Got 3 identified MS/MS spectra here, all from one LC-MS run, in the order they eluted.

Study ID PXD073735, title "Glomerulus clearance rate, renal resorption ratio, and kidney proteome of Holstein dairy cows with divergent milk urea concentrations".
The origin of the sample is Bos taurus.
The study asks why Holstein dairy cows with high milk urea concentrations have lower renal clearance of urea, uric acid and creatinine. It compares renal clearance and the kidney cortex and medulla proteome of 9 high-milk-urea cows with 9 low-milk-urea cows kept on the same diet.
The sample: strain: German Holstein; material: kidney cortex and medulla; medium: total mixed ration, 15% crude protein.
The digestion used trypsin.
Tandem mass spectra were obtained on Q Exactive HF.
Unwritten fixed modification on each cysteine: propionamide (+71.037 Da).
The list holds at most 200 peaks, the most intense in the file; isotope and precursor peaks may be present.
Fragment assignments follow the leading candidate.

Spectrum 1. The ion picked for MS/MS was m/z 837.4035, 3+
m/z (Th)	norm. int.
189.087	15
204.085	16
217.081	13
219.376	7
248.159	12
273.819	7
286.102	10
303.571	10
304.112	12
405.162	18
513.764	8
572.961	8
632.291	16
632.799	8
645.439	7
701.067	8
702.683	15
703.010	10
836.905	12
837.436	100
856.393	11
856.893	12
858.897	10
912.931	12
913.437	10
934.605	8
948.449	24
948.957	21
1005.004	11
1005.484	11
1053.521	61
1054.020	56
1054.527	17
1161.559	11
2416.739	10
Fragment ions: 248.159 = y2 +TK; 856.393 = y15²⁺; 912.931 = y16²⁺ +L; 948.449 = y17²⁺ +A; 1005.004 = y18²⁺ +L; 1053.521 = y19²⁺ +P; 1161.559 = y21²⁺ +DT; 189.087 = b2 +TS; 304.112 = b3 +D; 405.162 = b4 +T; 286.102 = b3-H2O; 217.081 = DT internal; 856.893 = y15²⁺ iso1; 913.437 = y16²⁺ iso1; 948.957 = y17²⁺ iso1; 1054.020 = y19²⁺ iso1; 1054.527 = y19²⁺ iso2
Rank 1: TSDTPLALDSTNTEKETSLEETK - 90%
Precursor error: -1.3 ppm; Intensity explained: 54%; Backbone bonds with an ion: 8 of 22; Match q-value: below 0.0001; Neutral mass: 2509.189 Da; Order not fixed by the main ion series: T1-S2, D9-E21, T22-K23

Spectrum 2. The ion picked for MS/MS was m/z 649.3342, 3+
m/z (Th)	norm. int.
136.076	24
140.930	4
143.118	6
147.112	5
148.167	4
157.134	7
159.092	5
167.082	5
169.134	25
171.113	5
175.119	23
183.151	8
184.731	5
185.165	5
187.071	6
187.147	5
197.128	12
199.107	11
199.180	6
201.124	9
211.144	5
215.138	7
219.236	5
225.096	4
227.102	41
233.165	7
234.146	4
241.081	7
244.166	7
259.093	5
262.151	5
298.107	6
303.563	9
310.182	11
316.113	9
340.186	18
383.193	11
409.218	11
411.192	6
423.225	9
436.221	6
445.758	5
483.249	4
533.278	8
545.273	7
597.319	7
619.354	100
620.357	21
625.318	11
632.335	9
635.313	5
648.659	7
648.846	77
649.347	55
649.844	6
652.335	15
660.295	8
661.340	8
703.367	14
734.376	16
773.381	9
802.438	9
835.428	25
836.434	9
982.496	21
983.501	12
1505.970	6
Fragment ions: 175.119 = y1 +R; 262.151 = y2 +S; 409.218 = y3 +F; 619.354 = y5 +PL; 310.182 = y5²⁺; 734.376 = y6 +D; 835.428 = y7 +T; 982.496 = y8 +F; 661.340 = y11²⁺ +PEL; 259.093 = b2 +EE; 316.113 = b3 +G; 625.318 = b6 +LPV; 652.335 = y11-H2O²⁺; 241.081 = b2-H2O; 597.319 = a6; 143.118 = GL-CO internal; 169.134 = PV-CO internal; 171.113 = GL internal; 183.151 = LP-CO internal; 187.071 = EG internal; 197.128 = PV internal; 199.107 = PE-CO internal; 211.144 = LP internal; 227.102 = PE internal; 340.186 = PEL internal; 423.225 = PVPE internal; 620.357 = y5 iso1; 836.434 = y7 iso1; 983.501 = y8 iso1
Rank 1: EEGLPVPELFTDPLFSR - 99%
Precursor error: -1.3 ppm; Intensity explained: 54%; Backbone bonds with an ion: 10 of 16; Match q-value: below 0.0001; Neutral mass: 1944.981 Da; Order not fixed by the main ion series: L4-V6, P7-L9, P13-L14

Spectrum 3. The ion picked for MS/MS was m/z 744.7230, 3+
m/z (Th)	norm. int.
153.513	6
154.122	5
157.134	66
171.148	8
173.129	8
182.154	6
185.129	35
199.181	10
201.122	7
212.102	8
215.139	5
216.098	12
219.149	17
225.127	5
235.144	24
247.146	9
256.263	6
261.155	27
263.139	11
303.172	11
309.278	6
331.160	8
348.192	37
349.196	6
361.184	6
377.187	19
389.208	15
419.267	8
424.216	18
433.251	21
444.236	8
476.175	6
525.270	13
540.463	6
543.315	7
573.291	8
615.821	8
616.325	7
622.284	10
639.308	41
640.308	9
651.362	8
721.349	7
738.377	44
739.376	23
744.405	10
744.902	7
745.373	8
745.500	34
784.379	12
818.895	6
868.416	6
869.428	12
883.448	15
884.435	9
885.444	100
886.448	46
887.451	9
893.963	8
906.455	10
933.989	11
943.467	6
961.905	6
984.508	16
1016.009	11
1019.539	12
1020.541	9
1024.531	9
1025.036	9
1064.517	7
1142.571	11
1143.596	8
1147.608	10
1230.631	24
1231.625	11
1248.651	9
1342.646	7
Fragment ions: 261.155 = y2 +NK; 424.216 = y3 +Y; 525.270 = y4 +T; 263.139 = y4²⁺; 639.308 = y5 +N; 738.377 = y6 +V; 885.444 = y7 +F; 984.508 = y8 +V; 1142.571 = y10 +GT; 1342.646 = y12 +EA; 1024.531 = y18²⁺; 185.129 = b2 +AL; 348.192 = b3 +Y; 389.208 = b7²⁺; 1019.539 = b9 +LE; 1147.608 = b11 +AG; 1248.651 = b12 +T; 622.284 = y5-NH3; 721.349 = y6-NH3; 361.184 = y6-NH3²⁺; 868.416 = y7-NH3; 884.435 = y16-H2O²⁺; 933.989 = y17-H2O²⁺; 1016.009 = y18-NH3²⁺; 1230.631 = b12-H2O; 615.821 = b12-H2O²⁺; 157.134 = a2; 173.129 = TV-CO internal; 201.122 = TV internal; 216.098 = NT internal; 219.149 = VF-CO internal; 247.146 = VF internal; 331.160 = SDK internal; 349.196 = b3 iso1; 616.325 = b12-H2O²⁺ iso1; 640.308 = y5 iso1; 739.376 = y6 iso1; 886.448 = y7 iso1; 887.451 = y7 iso2; 1020.541 = b9 iso1; 1025.036 = y18²⁺ iso1; 1231.625 = b12-H2O iso1
Rank 1: ALYVSDKLEAGTVFVNTYNK - 99%
Precursor error: -0.1 ppm; Intensity explained: 69%; Backbone bonds with an ion: 14 of 19; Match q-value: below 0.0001; Neutral mass: 2231.147 Da; Order not fixed by the main ion series: A1-L2, V4-K7, N19-K20